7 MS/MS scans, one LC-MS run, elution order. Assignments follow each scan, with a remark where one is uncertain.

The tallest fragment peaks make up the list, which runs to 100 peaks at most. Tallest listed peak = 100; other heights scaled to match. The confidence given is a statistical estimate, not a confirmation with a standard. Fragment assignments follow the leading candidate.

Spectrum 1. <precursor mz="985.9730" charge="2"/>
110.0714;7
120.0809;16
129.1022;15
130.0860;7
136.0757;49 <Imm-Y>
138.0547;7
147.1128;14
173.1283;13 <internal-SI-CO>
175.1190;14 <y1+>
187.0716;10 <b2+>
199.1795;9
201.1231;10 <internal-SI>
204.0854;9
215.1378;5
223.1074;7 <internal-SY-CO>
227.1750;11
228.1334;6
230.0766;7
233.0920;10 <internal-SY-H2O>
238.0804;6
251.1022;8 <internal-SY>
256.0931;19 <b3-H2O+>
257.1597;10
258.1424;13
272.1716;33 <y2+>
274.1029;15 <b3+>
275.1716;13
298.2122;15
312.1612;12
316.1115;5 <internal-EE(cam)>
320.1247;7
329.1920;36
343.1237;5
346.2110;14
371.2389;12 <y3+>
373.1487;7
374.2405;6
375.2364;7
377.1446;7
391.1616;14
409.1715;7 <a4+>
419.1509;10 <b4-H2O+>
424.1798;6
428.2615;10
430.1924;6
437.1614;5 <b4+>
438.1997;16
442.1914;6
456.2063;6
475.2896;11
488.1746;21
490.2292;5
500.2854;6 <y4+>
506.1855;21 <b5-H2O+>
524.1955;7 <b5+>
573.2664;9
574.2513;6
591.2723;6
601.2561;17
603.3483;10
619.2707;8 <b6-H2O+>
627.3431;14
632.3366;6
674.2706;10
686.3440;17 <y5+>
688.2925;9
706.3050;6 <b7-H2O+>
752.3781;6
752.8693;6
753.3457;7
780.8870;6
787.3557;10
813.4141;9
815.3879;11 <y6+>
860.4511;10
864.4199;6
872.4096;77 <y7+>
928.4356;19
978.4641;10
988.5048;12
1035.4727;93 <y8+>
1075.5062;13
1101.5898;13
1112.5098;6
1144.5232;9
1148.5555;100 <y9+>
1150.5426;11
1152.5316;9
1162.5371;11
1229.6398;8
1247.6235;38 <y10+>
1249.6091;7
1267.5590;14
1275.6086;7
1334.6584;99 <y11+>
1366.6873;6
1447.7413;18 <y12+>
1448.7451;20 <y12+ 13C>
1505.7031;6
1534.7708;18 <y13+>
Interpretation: EGSYSISVLYGEE(cam)EVPR
Match probability: 65%
Runners-up: EGSYSISVLYGEEE(cam)VPR, probability 5%; other, probability 30%
Neutral mass: 1969.931 Da

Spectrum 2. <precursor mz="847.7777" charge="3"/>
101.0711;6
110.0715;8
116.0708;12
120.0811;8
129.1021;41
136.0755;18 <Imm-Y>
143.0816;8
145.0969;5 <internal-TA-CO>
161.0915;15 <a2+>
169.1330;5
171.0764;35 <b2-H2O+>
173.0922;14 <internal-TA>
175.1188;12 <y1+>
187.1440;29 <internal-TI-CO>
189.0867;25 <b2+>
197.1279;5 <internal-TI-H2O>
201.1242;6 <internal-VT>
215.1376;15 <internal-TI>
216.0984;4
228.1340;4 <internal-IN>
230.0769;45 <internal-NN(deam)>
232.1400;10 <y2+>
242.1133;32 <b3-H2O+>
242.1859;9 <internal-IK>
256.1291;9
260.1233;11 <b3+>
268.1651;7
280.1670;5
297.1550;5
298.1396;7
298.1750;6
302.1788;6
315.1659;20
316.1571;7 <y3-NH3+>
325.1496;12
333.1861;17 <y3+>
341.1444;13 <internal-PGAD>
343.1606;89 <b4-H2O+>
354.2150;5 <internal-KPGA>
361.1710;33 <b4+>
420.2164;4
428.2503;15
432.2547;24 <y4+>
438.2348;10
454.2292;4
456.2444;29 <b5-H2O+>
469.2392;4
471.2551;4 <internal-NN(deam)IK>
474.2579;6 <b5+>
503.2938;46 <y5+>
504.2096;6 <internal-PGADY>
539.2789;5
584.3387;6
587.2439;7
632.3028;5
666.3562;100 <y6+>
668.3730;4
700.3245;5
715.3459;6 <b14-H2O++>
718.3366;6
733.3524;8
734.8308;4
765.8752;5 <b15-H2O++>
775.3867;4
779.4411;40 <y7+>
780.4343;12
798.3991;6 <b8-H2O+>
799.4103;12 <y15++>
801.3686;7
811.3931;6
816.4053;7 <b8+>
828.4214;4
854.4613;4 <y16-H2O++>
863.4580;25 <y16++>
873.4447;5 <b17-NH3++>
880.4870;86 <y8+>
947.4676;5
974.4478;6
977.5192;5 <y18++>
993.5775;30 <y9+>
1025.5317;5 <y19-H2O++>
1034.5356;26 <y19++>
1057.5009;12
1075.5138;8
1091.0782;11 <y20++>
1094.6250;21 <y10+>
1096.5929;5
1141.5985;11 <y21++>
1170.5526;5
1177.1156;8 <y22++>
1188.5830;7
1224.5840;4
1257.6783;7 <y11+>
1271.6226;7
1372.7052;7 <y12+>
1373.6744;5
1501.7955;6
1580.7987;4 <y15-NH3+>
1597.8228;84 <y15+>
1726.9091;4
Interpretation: STATINN(deam)IKPGADYTITLYAVTGR
Match probability: 90%
Runners-up: STATIN(deam)NIKPGADYTITLYAVTGR, probability 5%
Mods: deamidation on N7 | Molecular formula: C112H181N29O38 | Theoretical neutral mass: 2540.3122 Da | Protein's organism: Mus musculus | Neutral mass: 2540.311 Da | Order not fixed by the main ion series: S1-T2, N7-I8, P10-A12

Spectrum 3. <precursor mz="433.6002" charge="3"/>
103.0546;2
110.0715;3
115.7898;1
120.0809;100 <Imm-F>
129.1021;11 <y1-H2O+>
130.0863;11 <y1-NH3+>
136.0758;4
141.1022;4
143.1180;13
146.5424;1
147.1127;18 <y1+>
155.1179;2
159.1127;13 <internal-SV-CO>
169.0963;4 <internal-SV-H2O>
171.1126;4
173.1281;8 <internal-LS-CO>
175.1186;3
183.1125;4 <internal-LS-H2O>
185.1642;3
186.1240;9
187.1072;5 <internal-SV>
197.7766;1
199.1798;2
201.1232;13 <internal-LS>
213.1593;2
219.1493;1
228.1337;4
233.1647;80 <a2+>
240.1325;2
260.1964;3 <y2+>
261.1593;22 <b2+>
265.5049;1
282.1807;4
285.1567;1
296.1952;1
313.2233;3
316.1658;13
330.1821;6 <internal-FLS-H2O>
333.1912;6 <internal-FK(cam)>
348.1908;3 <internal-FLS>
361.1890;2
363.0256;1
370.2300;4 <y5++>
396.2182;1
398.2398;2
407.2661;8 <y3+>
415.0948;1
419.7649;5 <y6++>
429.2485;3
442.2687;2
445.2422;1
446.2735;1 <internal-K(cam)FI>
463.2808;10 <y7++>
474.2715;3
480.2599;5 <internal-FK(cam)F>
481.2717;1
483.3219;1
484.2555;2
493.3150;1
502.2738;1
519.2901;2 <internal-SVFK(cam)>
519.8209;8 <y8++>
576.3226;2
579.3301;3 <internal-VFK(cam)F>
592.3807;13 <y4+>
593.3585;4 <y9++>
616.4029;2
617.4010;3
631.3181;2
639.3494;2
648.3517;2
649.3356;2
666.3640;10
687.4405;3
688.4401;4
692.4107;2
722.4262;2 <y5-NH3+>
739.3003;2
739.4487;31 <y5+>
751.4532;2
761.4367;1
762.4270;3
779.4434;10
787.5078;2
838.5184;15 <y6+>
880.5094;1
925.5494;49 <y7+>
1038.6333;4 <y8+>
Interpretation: IFLSVFK(cam)FIK
Match probability: 90%
Mods: carbamidomethylation on K7 | Molecular formula: C67H103N13O13 | Theoretical neutral mass: 1297.7798 Da | Neutral mass: 1297.779 Da | Order not fixed by the main ion series: none

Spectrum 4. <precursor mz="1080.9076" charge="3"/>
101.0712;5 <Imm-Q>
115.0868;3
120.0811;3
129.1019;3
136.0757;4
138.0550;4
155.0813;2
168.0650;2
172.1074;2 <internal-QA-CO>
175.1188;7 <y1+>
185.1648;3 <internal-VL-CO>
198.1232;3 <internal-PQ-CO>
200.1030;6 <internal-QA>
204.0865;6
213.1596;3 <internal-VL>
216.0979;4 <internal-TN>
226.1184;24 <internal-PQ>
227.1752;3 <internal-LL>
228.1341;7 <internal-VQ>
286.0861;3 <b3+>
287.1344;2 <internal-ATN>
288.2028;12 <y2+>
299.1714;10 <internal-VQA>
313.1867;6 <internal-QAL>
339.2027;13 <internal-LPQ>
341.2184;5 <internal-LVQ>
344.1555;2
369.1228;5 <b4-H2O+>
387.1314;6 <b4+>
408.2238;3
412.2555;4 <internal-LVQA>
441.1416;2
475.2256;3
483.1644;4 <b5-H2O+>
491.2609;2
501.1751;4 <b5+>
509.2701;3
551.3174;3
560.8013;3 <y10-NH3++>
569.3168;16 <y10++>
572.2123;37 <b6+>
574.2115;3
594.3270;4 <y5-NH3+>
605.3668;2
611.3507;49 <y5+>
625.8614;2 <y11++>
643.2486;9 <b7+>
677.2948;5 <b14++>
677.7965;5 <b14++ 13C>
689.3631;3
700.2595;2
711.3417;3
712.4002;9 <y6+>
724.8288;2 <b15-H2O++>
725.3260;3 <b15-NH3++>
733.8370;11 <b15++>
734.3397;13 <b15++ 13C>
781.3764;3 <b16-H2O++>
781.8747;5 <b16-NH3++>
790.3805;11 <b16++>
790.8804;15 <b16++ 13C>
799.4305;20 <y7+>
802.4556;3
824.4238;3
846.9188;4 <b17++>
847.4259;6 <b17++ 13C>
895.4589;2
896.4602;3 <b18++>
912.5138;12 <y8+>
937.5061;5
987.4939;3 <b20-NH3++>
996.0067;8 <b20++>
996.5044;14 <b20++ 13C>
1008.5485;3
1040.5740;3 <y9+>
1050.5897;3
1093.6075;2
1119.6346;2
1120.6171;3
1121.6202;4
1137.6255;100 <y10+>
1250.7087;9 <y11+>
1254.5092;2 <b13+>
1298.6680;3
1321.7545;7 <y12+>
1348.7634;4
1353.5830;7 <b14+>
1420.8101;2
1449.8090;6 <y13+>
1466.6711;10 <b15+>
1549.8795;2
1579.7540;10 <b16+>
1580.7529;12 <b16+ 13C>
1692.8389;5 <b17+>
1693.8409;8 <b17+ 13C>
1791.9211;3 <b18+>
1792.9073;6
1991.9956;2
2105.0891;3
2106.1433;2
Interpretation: C(pyrocam)AATNAAGTTQSHVLLLVQALPQISTPPEIR
Match probability: 70%
Runners-up: other, probability 30%
Neutral mass: 3239.701 Da

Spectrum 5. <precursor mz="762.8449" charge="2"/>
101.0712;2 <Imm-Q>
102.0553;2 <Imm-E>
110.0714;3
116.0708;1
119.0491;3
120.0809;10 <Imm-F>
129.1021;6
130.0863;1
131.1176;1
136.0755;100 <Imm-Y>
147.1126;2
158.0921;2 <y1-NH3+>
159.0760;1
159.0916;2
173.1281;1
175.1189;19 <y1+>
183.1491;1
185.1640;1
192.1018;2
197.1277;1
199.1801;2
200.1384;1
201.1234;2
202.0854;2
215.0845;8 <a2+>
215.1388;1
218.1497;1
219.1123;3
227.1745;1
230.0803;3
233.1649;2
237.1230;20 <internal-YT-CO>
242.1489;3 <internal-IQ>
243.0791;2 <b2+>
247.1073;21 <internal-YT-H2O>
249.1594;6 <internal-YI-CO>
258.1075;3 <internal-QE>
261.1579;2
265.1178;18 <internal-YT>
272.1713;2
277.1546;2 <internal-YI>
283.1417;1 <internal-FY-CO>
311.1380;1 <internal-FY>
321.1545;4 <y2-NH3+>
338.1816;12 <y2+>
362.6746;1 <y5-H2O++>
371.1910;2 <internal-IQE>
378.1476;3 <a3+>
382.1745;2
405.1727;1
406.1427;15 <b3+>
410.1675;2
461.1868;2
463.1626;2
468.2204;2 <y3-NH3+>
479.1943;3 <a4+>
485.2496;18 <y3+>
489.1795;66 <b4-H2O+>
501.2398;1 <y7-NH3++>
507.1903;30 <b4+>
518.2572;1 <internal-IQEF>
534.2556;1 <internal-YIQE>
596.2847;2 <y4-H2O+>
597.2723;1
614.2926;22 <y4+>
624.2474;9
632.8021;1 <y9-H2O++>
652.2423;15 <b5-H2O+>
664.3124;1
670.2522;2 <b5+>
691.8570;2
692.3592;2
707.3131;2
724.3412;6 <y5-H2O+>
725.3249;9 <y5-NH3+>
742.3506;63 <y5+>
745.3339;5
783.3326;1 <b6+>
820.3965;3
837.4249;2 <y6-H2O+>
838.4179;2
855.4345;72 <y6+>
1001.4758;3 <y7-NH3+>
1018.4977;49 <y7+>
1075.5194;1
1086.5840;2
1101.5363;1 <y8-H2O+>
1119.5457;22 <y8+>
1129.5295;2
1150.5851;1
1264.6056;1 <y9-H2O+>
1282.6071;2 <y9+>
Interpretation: C(pyrocam)VYTYIQEFYR
Match probability: 75%
Runners-up: other, probability 25%
Neutral mass: 1523.675 Da

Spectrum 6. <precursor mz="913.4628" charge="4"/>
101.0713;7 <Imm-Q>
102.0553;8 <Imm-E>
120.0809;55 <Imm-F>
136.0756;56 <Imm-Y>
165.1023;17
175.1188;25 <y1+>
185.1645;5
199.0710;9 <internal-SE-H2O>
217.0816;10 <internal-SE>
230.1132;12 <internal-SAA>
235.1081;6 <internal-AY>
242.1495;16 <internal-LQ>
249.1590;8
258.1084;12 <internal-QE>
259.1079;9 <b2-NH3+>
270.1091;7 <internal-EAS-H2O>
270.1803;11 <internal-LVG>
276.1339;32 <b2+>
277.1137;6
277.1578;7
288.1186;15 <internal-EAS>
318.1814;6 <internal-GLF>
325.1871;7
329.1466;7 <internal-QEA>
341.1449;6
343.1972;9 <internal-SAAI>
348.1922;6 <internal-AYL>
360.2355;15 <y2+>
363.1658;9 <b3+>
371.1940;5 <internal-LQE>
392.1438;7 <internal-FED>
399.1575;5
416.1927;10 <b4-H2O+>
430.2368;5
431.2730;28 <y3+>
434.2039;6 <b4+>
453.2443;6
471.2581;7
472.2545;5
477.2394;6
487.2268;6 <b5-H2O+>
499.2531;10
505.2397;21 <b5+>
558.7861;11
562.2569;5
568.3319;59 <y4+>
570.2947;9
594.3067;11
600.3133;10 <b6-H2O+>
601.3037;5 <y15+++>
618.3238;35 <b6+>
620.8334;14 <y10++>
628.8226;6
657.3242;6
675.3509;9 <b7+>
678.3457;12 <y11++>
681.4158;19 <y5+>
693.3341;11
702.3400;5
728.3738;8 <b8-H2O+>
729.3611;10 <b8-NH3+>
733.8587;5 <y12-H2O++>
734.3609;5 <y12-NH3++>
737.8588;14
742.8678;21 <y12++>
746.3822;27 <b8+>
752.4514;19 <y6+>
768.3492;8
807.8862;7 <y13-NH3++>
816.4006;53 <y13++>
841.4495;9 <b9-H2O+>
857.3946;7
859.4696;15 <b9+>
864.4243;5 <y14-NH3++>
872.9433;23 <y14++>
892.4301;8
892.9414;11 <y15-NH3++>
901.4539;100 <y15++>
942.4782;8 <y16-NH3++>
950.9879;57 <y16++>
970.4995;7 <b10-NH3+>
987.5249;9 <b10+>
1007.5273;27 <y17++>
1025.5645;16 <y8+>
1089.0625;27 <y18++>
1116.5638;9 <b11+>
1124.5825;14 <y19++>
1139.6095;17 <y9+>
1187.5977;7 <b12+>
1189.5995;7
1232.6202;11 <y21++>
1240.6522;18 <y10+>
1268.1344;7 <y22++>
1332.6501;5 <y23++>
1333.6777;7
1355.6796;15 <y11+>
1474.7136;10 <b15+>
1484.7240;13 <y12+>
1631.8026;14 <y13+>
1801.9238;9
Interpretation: FQSAAIGALQEASEAYLVGLFEDTNLC(cam)AIHAK(cam)R
Match probability: 90%
Mods: carbamidomethylation on C27 and carbamidomethylation on K32 | Molecular formula: C161H252N44O51S | Theoretical neutral mass: 3649.8199 Da | Neutral mass: 3649.822 Da | Order not fixed by the main ion series: F1-Q2, S13-E14, L26-C27

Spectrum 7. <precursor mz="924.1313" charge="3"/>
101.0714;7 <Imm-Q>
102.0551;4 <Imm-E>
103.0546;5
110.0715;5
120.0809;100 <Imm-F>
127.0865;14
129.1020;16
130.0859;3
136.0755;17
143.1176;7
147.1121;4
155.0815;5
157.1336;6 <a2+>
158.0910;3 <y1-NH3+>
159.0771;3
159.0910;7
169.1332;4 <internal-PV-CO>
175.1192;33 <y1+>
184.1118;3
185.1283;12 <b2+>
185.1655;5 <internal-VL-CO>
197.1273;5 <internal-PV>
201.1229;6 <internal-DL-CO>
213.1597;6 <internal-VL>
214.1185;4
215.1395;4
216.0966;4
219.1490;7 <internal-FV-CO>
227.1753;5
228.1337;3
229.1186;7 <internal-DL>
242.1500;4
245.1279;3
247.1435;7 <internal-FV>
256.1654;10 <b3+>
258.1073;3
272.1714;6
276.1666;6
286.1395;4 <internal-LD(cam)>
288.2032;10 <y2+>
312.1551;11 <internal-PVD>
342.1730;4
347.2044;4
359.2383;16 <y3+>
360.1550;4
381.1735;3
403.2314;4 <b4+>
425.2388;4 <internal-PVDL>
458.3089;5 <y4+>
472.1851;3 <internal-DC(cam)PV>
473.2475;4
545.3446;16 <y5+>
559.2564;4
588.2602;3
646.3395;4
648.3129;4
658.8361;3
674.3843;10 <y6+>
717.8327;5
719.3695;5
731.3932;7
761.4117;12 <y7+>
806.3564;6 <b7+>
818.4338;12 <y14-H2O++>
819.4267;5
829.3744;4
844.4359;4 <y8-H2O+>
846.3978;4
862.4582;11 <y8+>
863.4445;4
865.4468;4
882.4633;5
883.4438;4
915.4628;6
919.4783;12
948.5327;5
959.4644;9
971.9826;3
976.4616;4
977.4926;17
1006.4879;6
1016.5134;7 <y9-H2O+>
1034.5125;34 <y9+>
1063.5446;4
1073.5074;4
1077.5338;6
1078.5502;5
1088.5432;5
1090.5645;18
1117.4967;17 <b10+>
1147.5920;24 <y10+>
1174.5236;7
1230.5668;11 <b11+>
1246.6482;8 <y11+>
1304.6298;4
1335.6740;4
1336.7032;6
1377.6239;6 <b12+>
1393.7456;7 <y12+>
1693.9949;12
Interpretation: AIAFQDC(cam)PVDLFFVLD(cam)TSESVALR
Match probability: 35%
Runners-up: AIAFQDC(cam)PVDLFFVLDTSE(cam)SVALR, probability 35%; other, probability 30%
Neutral mass: 2769.372 Da

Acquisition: The sample was obtained from Mus musculus. Sample details: genotype: wild type; material: bladder; extract: integral membrane fraction (carbonate-extracted); time: adult. The proteins had been digested by trypsin.